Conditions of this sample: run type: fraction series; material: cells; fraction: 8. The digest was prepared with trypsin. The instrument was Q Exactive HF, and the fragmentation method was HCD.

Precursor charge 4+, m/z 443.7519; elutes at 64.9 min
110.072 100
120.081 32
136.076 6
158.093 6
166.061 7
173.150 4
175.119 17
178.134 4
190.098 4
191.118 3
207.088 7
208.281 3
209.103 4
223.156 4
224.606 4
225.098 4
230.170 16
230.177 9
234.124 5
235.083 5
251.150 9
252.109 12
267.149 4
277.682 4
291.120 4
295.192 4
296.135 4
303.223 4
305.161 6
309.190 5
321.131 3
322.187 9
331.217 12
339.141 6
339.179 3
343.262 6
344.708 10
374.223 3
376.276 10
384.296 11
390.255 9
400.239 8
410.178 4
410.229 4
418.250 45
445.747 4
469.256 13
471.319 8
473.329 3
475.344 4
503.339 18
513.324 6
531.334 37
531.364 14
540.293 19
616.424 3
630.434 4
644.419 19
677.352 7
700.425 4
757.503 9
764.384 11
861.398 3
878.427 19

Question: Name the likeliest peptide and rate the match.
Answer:
1. [+229.1629]-TSLLLHNSHAFFR, probability 99%

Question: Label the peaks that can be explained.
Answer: {"110.072": "imm(H)", "418.250": "b2", "531.334": "b3", "120.081": "imm(F)", "540.293": "y4", "644.419": "b4", "878.427": "y7", "503.339": "a3", "175.119": "y1", "230.170": "intact tag", "469.256": "y3", "331.217": "b1", "252.109": "internal HN", "764.384": "y6", "251.150": "internal LH", "322.187": "y2", "757.503": "b5", "390.255": "a2", "400.239": "b2-H2O", "677.352": "y5", "207.088": "internal SH-H2O", "305.161": "y2-NH3", "513.324": "b3-H2O", "158.093": "y1-NH3", "339.141": "internal HNS", "296.135": "internal SHA", "225.098": "internal SH", "223.156": "internal LH-CO", "303.223": "a1", "209.103": "internal HA", "410.178": "internal NSHA", "861.398": "y7-NH3", "321.131": "internal HNS-H2O", "339.179": "y5 2+", "616.424": "a4"}

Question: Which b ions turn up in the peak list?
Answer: b1, b2, b3, b4 and b5.

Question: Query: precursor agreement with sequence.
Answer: The m/z should be 443.7506 in theory, so the error is +3.0 ppm.